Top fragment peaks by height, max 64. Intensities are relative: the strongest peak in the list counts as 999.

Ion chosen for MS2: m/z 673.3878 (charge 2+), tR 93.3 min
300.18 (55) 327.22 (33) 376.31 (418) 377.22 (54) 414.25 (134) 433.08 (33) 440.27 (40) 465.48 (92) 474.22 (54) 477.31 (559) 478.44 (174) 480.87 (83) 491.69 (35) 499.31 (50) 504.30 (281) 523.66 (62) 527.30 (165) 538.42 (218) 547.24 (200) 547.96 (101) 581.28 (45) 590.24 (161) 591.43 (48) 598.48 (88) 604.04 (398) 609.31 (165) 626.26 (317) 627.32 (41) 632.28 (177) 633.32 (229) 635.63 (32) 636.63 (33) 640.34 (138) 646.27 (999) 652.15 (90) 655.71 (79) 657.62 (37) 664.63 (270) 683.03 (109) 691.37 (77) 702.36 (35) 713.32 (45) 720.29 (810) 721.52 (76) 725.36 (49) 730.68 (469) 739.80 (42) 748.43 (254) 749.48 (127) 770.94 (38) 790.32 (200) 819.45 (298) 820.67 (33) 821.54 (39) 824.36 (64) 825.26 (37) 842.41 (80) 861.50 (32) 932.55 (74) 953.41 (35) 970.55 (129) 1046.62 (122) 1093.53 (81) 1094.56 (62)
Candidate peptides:
- LWNLVSEQK(tmt) | 0.99
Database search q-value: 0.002 | Taxon: Paratrimastix pyriformis
Ion assignments:
y1	376.31
y2	504.30
y3	633.32
y4	720.29
y5	819.45
y6	932.55
y7	1046.62
b2	300.18
b3	414.25
b4	527.30
b5	626.26
b6	713.32
b7	842.41
b8	970.55
y4-H2O	702.36
b5-NH3	609.31
b7-H2O	824.36
b8-NH3	953.41
a4	499.31
parent-H2O(2+)	664.63
y1 13C	377.22
b5 13C	627.32
b7-H2O 13C	825.26

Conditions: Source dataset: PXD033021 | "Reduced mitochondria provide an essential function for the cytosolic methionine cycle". Species of origin: Paratrimastix pyriformis. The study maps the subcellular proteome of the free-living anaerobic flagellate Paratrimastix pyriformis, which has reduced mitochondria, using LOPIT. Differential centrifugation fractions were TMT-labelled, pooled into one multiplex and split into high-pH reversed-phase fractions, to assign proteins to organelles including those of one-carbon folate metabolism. Recorded for this sample: material: cells; tmt channels: differential centrifugation subcellular fractions (LOPIT). Peptides were generated by digestion with trypsin. The mass spectrometer used was Orbitrap Fusion, with CID as the fragmentation method. Expect fragment mass errors of up to 0.5 m/z.